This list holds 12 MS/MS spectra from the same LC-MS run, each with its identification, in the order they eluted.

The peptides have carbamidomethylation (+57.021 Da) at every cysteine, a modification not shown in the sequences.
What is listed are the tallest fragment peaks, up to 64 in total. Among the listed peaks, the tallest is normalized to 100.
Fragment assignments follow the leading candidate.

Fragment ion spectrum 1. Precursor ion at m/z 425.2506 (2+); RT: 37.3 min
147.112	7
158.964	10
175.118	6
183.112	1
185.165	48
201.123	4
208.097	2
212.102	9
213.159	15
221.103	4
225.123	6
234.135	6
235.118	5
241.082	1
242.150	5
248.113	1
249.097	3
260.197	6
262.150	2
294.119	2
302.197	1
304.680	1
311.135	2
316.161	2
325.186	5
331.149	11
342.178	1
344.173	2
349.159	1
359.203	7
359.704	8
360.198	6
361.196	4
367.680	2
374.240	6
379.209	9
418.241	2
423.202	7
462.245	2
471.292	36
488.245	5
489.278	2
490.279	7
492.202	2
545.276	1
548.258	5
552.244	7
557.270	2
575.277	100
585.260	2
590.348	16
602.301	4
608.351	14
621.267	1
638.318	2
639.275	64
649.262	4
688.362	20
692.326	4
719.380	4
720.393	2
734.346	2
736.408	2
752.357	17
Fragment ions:
147.112: y1
260.197: y2
374.240: y3
471.292: y4
608.351: y5
304.680: y5++
736.408: y6
242.150: b2
379.209: b3
719.380: y6-NH3
360.198: y6-NH3++
225.123: b2-NH3
361.196: b3-H2O
Proposed peptide: IQHPNIK (0.99)
Precursor mass error: -0.2 ppm
Probably mixed in: VLSETM(+15.99)R, charge 2, m/z 426.22; its peaks: y1 175.118, b2 213.159, y3 423.202, y4 552.244, y5 639.275, y6 752.357

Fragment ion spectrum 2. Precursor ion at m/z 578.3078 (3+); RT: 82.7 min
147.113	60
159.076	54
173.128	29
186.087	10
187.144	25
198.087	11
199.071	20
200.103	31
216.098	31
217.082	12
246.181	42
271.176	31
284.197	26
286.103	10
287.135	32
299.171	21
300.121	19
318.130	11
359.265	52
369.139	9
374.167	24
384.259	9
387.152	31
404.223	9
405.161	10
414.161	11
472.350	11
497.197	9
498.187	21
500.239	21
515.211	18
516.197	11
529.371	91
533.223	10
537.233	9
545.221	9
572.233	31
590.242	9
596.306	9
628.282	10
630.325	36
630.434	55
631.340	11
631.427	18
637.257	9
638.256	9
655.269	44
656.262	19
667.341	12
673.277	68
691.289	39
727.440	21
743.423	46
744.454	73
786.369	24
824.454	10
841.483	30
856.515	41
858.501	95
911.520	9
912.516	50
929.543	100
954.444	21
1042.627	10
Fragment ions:
147.113: y1
246.181: y2
359.265: y3
472.350: y4
529.371: y5
744.454: y7
858.501: y8
929.543: y9
1042.627: y10
159.076: b2
287.135: b3
374.167: b4
590.242: b6
691.289: b7
727.440: y7-NH3
841.483: y8-NH3
912.516: y9-NH3
572.233: b6-H2O
673.277: b7-H2O
786.369: b8-H2O
186.087: internal-AN
198.087: internal-QS-H2O
199.071: internal-SE-H2O
200.103: internal-AQ
216.098: internal-QS
217.082: internal-SE
284.197: internal-GIL
299.171: internal-IAN
300.121: internal-SET-H2O
318.130: internal-SET
405.161: internal-SSET
Proposed peptide: SAQSSETIANNTGILVK (0.99)
Precursor mass error: +0.7 ppm

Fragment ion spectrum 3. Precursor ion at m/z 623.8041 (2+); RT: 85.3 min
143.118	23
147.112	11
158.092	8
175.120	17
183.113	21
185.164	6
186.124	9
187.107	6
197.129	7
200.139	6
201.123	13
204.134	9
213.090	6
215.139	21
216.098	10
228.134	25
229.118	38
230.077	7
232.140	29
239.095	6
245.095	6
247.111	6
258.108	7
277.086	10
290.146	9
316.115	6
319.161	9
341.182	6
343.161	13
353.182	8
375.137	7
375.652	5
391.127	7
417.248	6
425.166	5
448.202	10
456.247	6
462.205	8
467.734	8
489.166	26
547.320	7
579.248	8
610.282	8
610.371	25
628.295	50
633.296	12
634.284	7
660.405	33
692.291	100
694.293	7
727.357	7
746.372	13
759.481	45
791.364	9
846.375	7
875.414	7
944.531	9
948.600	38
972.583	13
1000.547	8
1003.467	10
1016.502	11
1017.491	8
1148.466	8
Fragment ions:
147.112: y1
204.134: y2
319.161: y3
448.202: y4
692.291: y6
791.364: y7
229.118: b2
456.247: b4
186.124: y2-H2O
187.107: y2-NH3
628.295: y6-CH4SO
727.357: y7-CH4SO
201.123: a2
343.161: internal-DLN
489.166: internal-PM(+15.99)ED
Proposed peptide: LDLNVPM(+15.99)EDGK (0.99)
Precursor mass error: +2.0 ppm

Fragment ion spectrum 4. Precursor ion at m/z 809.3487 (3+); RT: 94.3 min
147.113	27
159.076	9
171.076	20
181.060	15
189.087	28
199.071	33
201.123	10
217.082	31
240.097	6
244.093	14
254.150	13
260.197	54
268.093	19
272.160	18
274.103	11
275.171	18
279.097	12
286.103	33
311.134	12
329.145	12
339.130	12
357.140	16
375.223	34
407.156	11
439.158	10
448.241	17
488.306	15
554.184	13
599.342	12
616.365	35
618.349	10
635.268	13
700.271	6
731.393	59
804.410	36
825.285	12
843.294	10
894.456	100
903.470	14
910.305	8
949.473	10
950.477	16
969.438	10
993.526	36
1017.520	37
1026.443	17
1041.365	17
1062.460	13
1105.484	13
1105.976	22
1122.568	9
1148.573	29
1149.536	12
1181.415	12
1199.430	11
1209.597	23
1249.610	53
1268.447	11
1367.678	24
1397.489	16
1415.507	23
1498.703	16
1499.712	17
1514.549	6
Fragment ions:
147.113: y1
260.197: y2
375.223: y3
488.306: y4
616.365: y5
731.393: y6
894.456: y7
993.526: y8
1122.568: y9
1209.597: y10
1367.678: y12
1498.703: y13
1026.443: y18++
1105.484: y20++
217.082: b2
599.342: y5-NH3
199.071: b2-H2O
286.103: b3-H2O
357.140: b4-H2O
1041.365: b10-H2O
1199.430: b12-H2O
1415.507: b14-H2O
189.087: a2
159.076: internal-SA
244.093: internal-DQ
274.103: internal-SAD
279.097: internal-YD
407.156: internal-YDQ
439.158: internal-DEGH
1105.976: y20++ iso1
1499.712: y13 iso1
Proposed peptide: ESSADDEGHMGTSEVYDQIDLK (0.99)
Precursor mass error: +0.6 ppm

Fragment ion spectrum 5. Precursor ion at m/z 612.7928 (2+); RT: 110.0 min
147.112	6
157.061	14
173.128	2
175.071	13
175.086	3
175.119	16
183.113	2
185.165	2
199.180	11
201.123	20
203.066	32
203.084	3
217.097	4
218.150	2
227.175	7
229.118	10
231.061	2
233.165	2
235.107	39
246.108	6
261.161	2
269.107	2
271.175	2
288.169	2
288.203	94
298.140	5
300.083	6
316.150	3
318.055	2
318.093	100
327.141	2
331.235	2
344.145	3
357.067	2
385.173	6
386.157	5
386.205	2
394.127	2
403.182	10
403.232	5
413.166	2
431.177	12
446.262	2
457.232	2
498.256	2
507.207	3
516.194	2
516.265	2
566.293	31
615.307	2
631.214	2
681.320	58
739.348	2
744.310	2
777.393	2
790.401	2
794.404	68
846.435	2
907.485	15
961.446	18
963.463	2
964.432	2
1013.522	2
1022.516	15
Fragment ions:
175.119: y1
288.203: y2
403.232: y3
566.293: y4
681.320: y5
794.404: y6
907.485: y7
1022.516: y8
203.066: b2
318.093: b3
431.177: b4
271.175: y2-NH3
386.205: y3-NH3
300.083: b3-H2O
413.166: b4-H2O
175.071: a2
403.182: a4
199.180: internal-LL-CO
201.123: internal-DL-CO
227.175: internal-LL
229.118: internal-DL
231.061: internal-DD
344.145: internal-DDL
394.127: internal-DYD
457.232: internal-DDLL
507.207: internal-LDYD
Proposed peptide: SDDLLDYDIR (0.99)
Precursor mass error: +3.3 ppm

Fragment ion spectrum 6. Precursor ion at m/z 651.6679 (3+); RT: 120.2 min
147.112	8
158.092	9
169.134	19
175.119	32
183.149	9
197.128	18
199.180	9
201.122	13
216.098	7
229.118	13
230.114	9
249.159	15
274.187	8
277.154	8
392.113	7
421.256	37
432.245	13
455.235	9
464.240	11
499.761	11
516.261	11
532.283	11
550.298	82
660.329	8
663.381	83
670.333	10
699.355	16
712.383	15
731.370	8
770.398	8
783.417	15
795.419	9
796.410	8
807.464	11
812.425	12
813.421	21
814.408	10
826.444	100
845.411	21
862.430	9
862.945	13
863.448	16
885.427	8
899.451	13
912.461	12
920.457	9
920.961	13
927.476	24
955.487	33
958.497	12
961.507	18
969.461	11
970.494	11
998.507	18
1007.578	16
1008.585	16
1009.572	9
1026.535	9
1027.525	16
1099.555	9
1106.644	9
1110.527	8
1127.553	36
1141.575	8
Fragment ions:
175.119: y1
274.187: y2
421.256: y3
550.298: y4
663.381: y5
826.444: y6
955.487: y7
1026.535: y8
862.945: y14++
920.457: y15++
229.118: b2
516.261: b4
712.383: b6
813.421: b7
927.476: b8
464.240: b8++
998.507: b9
499.761: b9++
1127.553: b10
158.092: y1-NH3
532.283: y4-H2O
795.419: b7-H2O
796.410: b7-NH3
455.235: b8-H2O++
1110.527: b10-NH3
201.122: a2
1099.555: a10
169.134: internal-PV-CO
197.128: internal-PV
216.098: internal-TN
249.159: internal-YL-CO
277.154: internal-YL
863.448: y14++ iso1
920.961: y15++ iso1
Proposed peptide: IDMRPVTNAEYLEFVR (0.99)
Precursor mass error: -0.4 ppm

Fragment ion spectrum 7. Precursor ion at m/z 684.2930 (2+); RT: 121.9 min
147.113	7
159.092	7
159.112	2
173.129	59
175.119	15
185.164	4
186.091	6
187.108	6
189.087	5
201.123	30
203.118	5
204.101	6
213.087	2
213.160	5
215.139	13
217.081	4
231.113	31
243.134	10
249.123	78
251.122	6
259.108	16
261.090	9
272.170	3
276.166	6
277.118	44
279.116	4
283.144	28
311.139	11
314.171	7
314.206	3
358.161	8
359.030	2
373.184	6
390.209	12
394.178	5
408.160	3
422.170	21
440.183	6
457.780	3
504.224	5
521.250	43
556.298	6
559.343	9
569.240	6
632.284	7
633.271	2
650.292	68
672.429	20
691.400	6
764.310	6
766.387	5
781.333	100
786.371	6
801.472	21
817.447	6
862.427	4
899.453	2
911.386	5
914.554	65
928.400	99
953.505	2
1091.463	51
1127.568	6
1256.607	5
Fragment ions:
175.119: y1
276.166: y2
390.209: y3
521.250: y4
650.292: y5
781.333: y6
928.400: y7
1091.463: y8
277.118: b2
440.183: b3
373.184: y3-NH3
504.224: y4-NH3
632.284: y5-H2O
633.271: y5-NH3
764.310: y6-NH3
259.108: b2-H2O
422.170: b3-H2O
569.240: b4-H2O
249.123: a2
251.122: internal-FM-CO
261.090: internal-ME
279.116: internal-FM
283.144: internal-FY-CO
311.139: internal-FY
408.160: internal-FME
Proposed peptide: EFYFMEMNTR (0.99)
Precursor mass error: +2.1 ppm

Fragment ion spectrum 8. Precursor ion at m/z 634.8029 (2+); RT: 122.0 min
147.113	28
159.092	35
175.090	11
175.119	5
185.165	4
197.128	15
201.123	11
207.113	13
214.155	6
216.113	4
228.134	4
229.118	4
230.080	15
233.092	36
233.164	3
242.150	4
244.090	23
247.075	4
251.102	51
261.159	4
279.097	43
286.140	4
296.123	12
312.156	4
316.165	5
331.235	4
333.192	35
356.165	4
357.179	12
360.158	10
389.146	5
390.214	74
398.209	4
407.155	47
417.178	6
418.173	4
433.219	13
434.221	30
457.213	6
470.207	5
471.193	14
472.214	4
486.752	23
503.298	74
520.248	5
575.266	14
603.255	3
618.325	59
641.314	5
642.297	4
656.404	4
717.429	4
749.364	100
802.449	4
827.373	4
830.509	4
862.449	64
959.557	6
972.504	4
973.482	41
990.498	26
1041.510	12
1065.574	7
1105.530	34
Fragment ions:
147.113: y1
333.192: y2
390.214: y3
503.298: y4
618.325: y5
749.364: y6
862.449: y7
990.498: y8
1105.530: y9
279.097: b2
407.155: b3
316.165: y2-NH3
972.504: y8-H2O
973.482: y8-NH3
486.752: y8-H2O++
389.146: b3-H2O
251.102: a2
201.123: internal-DL-CO
214.155: internal-QL-CO
229.118: internal-DL
242.150: internal-QL
247.075: internal-MD
286.140: internal-DLG
357.179: internal-DQL
360.158: internal-LMD
417.178: internal-MDLG
159.092: imm W
Proposed peptide: YDQLMDLGWK (0.99)
Precursor mass error: +0.4 ppm

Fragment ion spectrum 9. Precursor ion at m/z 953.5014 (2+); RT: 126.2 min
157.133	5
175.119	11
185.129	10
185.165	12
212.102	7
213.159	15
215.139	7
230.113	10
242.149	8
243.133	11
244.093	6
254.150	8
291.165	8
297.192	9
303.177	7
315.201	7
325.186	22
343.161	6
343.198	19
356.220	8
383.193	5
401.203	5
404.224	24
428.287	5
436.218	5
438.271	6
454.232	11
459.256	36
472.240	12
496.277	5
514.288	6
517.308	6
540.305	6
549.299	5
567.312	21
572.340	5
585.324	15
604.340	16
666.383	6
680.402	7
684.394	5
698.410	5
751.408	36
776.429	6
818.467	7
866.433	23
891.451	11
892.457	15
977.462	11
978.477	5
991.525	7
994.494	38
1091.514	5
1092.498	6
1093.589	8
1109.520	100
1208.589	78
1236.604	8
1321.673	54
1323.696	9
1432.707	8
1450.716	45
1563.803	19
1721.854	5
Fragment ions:
175.119: y1
303.177: y2
404.224: y3
517.308: y4
604.340: y5
751.408: y6
866.433: y7
994.494: y8
1109.520: y9
1208.589: y10
1321.673: y11
1450.716: y12
1563.803: y13
1721.854: y15
185.129: b2
242.149: b3
343.198: b4
585.324: b6
698.410: b7
977.462: y8-NH3
1091.514: y9-H2O
1092.498: y9-NH3
1432.707: y12-H2O
325.186: b4-H2O
438.271: b5-H2O
567.312: b6-H2O
680.402: b7-H2O
157.133: a2
315.201: a4
185.165: internal-LV-CO
212.102: internal-TQ-H2O
213.159: internal-LV
215.139: internal-TL
230.113: internal-TQ
243.133: internal-LE
244.093: internal-DQ
343.161: internal-VDQ
356.220: internal-LEL
401.203: internal-GTLE
Proposed peptide: IAGTLELVDQDFSITQR (0.99)
Precursor mass error: +2.0 ppm

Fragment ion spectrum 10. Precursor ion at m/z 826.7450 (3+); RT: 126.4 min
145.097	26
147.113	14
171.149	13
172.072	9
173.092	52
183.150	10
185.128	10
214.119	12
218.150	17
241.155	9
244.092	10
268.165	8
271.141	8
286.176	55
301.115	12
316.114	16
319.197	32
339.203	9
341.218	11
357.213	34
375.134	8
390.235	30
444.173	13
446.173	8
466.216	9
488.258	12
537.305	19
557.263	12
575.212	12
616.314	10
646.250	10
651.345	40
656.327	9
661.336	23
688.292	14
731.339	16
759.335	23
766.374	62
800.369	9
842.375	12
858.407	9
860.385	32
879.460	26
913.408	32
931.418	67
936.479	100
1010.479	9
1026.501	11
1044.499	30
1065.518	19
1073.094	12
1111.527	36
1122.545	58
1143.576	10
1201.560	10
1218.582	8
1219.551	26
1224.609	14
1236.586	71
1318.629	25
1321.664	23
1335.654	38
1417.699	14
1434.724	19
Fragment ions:
147.113: y1
218.150: y2
319.197: y3
390.235: y4
537.305: y5
651.345: y6
766.374: y7
879.460: y8
936.479: y9
1065.518: y10
1122.545: y11
1236.586: y12
1335.654: y13
1434.724: y14
173.092: b2
286.176: b3
357.213: b4
488.258: b5
616.314: b7
731.339: b8
860.385: b9
931.418: b10
1044.499: b11
1143.576: b12
1218.582: y12-H2O
1219.551: y12-NH3
1318.629: y13-NH3
1417.699: y14-NH3
268.165: b3-H2O
339.203: b4-H2O
842.375: b9-H2O
913.408: b10-H2O
1026.501: b11-H2O
145.097: a2
172.072: internal-NG
185.128: internal-AL
214.119: internal-VN
244.092: internal-GAD
271.141: internal-VNG
301.115: internal-NGE
316.114: internal-ADE
375.134: internal-MGAD
Proposed peptide: TALAMGADEAIVVNGEGLDNFATAK (0.99)
Precursor mass error: +1.0 ppm

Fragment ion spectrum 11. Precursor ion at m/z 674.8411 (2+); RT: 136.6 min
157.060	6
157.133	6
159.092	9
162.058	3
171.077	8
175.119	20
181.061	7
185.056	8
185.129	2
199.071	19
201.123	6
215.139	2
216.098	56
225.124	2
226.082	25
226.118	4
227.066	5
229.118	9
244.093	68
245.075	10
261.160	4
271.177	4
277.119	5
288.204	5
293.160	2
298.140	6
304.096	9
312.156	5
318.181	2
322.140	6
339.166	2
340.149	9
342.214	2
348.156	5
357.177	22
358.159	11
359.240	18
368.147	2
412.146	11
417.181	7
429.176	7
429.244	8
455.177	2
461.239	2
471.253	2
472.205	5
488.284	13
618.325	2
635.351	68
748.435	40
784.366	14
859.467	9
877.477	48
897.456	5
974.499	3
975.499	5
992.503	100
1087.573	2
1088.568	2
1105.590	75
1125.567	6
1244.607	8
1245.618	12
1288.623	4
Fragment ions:
175.119: y1
288.204: y2
359.240: y3
488.284: y4
635.351: y5
318.181: y5++
748.435: y6
877.477: y7
992.503: y8
1105.590: y9
244.093: b2
357.177: b3
472.205: b4
271.177: y2-NH3
342.214: y3-NH3
471.253: y4-NH3
618.325: y5-NH3
859.467: y7-H2O
974.499: y8-H2O
1087.573: y9-H2O
1088.568: y9-NH3
226.082: b2-H2O
227.066: b2-NH3
339.166: b3-H2O
340.149: b3-NH3
455.177: b4-NH3
216.098: a2
157.133: internal-AL-CO
185.129: internal-AL
201.123: internal-LD-CO
229.118: internal-LD
245.075: internal-DE
261.160: internal-IF
277.119: internal-FE
348.156: internal-FEA
358.159: internal-ELD
461.239: internal-IFEA
Proposed peptide: NELDEIFEALR (0.99)
Precursor mass error: +0.4 ppm

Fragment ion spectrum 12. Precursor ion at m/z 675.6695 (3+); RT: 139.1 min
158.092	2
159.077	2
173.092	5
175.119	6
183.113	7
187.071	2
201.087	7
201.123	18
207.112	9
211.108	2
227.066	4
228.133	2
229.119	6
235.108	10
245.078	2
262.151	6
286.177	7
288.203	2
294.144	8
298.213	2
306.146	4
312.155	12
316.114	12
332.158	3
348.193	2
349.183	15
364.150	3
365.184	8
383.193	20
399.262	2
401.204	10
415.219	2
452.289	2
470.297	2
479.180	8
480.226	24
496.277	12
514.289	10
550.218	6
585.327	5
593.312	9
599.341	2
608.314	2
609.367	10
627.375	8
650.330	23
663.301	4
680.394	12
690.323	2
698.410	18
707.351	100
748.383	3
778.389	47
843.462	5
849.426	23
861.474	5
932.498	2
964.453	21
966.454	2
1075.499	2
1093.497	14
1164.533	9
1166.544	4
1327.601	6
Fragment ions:
175.119: y1
262.151: y2
349.183: y3
480.226: y4
593.312: y5
650.330: y6
707.351: y7
778.389: y8
849.426: y9
964.453: y10
1093.497: y11
1164.533: y12
1327.601: y13
229.119: b2
401.204: b4
514.289: b5
627.375: b6
698.410: b7
861.474: b8
158.092: y1-NH3
332.158: y3-NH3
690.323: y7-NH3
211.108: b2-H2O
312.155: b3-H2O
383.193: b4-H2O
496.277: b5-H2O
609.367: b6-H2O
680.394: b7-H2O
843.462: b8-H2O
201.123: a2
159.077: internal-DA-CO
173.092: internal-TA
187.071: internal-DA
201.087: internal-AE
207.112: internal-AY-CO
227.066: internal-ED-H2O
228.133: internal-GGL
235.108: internal-AY
245.078: internal-ED
286.177: internal-TAL
298.213: internal-ALL
306.146: internal-AYA
316.114: internal-AED
348.193: internal-LAY
364.150: internal-YAE
399.262: internal-TALL
479.180: internal-YAED
Proposed peptide: EVTALLAYAEDAAGGLMSSR (0.99)
Precursor mass error: -0.9 ppm

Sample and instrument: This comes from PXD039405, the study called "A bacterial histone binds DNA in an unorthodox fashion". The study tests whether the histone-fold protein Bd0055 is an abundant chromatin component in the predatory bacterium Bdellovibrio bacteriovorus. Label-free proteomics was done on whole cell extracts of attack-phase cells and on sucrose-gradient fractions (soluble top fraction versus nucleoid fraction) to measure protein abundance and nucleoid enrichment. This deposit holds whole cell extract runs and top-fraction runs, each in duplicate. Conditions of this sample: organism: Bdellovibrio bacteriovorus; material: cells; extract: whole cell extract; method: Q Exactive, HCD, 120 min gradient. Cleaved with trypsin. MS/MS fragmentation: HCD.